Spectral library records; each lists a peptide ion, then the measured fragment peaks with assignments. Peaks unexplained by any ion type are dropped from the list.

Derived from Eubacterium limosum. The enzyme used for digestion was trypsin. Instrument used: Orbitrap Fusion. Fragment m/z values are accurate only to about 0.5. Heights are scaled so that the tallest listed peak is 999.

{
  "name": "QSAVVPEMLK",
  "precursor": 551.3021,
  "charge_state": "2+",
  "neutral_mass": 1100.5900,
  "mz": [287.24, 369.16, 468.29, 469.31, 542.43, 617.39, 618.41, 716.51],
  "relInt": [24, 109, 152, 27, 999, 326, 37, 150],
  "label": ["b3", "b4-NH3", "b5-NH3", "b5-NH3 13C", "parent-H2O++", "y5", "y5 13C", "y6"]
}
Assignment confidence: confident

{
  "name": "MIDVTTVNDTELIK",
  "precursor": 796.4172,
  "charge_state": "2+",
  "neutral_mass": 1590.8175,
  "mz": [360.23, 431.28, 459.26, 560.29, 603.41, 643.33, 661.41, 718.47, 742.44, 743.42, 787.53, 832.48, 833.52, 931.58, 932.56, 1032.56, 1033.56, 1133.64, 1134.63, 1232.73, 1233.73, 1347.73, 1348.78, 1427.77, 1445.78, 1446.78],
  "relInt": [280, 137, 168, 171, 99, 98, 147, 126, 360, 124, 599, 950, 252, 417, 196, 561, 230, 999, 442, 137, 133, 339, 141, 363, 265, 104],
  "label": ["b3", "a4", "b4", "b5", "y5", "b6-H2O", "b6", "y6", "b7-H2O", "b7-H2O 13C", "parent-H2O++", "y7", "y7 13C", "y8", "y8 13C", "y9", "y9 13C", "y10", "y10 13C", "y11", "y11 13C", "y12", "y12 13C", "b13-H2O", "b13", "b13 13C"]
}
Assignment confidence: confident

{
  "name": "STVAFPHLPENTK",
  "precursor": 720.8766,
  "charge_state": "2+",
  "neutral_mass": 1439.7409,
  "mz": [270.19, 288.13, 341.35, 359.31, 419.79, 468.45, 478.41, 506.34, 541.76, 588.27, 589.28, 677.73, 701.57, 711.64, 853.51, 854.46, 922.48, 935.52, 936.42, 1079.48, 1082.66, 1153.74],
  "relInt": [91, 79, 56, 76, 183, 156, 71, 92, 91, 490, 57, 100, 106, 460, 225, 115, 64, 999, 416, 61, 152, 91],
  "label": ["b3-H2O", "b3", "b4-H2O", "b4", "y7++", "y8++", "a5", "b5", "y9++", "y5", "y5 13C", "y12++", "y6", "parent-H2O++", "b8", "b8 13C", "a9", "y8", "y8 13C", "b10", "y9", "y10"]
}
Assignment confidence: confident

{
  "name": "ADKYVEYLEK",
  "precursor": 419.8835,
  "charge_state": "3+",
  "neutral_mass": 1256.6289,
  "mz": [136.10, 187.07, 258.16, 289.29, 353.78, 389.31, 390.37, 396.38, 414.07, 478.17, 536.53, 552.35, 553.37, 577.31, 578.26, 593.99, 681.38, 682.37, 706.39, 707.41],
  "relInt": [91, 99, 91, 104, 512, 467, 107, 227, 495, 121, 632, 999, 246, 245, 83, 570, 290, 91, 248, 85],
  "label": ["Y immonium", "b2", "y2-H2O", "b5++", "b6++", "y3", "y3 13C", "y9+++", "parent-H2O+++", "b4", "y8++", "y4", "y4 13C", "b5", "b5 13C", "y9++", "y5", "y5 13C", "b6", "b6 13C"]
}
Assignment confidence: confident